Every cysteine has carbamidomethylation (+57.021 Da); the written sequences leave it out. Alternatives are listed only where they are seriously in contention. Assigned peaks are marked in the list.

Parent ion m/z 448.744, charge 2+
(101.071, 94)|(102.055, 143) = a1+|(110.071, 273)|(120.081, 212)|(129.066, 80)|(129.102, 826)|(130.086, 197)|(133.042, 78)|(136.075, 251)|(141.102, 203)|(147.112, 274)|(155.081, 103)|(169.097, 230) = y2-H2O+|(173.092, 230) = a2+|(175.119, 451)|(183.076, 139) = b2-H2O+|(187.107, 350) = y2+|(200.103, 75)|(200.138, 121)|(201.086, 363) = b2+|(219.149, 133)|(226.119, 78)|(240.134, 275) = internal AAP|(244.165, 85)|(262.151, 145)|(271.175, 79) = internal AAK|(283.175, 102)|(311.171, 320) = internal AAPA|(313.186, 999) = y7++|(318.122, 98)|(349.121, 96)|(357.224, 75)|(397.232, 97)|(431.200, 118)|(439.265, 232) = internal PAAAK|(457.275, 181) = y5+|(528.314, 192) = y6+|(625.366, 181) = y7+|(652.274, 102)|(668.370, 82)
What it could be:
- EAAPAAAKPA [99%]
Mods: none
Chemical formula: C39H65N11O13
Calculated mass: 895.4763 Da
Share of listed intensity explained: 47%
Backbone bonds with an ion: 5 of 9
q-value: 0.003
Measured neutral mass: 895.473 Da
Cleavage: one end was not made by the enzyme

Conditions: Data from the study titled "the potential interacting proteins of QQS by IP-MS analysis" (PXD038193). Source species: Arabidopsis thaliana. Sample details: material: anthers; time: flower stage 12-15; genotype: QQS overexpression (35S:QQS-Flag); extract: anti-FLAG immunoprecipitation. The protease used was trypsin. Tandem mass spectra were obtained on LTQ by means of HCD fragmentation.